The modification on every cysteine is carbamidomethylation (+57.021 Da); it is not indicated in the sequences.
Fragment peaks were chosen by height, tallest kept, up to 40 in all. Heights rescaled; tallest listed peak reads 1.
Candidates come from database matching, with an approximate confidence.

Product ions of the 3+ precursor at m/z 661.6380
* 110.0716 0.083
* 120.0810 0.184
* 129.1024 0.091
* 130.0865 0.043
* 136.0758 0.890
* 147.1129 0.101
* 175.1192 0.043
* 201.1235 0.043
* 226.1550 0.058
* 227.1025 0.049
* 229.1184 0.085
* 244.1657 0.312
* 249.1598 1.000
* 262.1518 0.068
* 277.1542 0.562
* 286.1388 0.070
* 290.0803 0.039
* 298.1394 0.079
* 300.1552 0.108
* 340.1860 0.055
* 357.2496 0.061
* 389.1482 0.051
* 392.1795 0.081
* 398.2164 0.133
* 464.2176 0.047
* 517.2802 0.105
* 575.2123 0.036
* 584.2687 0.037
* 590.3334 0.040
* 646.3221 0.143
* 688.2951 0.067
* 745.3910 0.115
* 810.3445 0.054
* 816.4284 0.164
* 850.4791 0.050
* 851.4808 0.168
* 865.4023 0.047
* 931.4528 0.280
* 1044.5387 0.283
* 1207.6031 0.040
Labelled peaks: 147.1129 = y1 +K, 464.2176 = y4 +ADM, 810.3445 = y7 +SCV, 298.1394 = b3 +APE, 129.1024 = y1-H2O, 130.0865 = y1-NH3, 110.0716 = immonium H, 120.0810 = immonium F
Rank 1: APELHFTEFTSCVADMK
Estimated probability: 0.80

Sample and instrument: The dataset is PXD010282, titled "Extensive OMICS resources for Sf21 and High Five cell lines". The study's record names Spodoptera frugiperda and Trichoplusia ni. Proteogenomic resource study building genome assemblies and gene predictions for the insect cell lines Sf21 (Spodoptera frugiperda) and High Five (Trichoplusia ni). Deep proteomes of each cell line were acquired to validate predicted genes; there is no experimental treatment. Proteins were subjected to digestion with trypsin. Peaks come from MaxQuant's processed lists, in which most multiply charged fragments are given as 1+.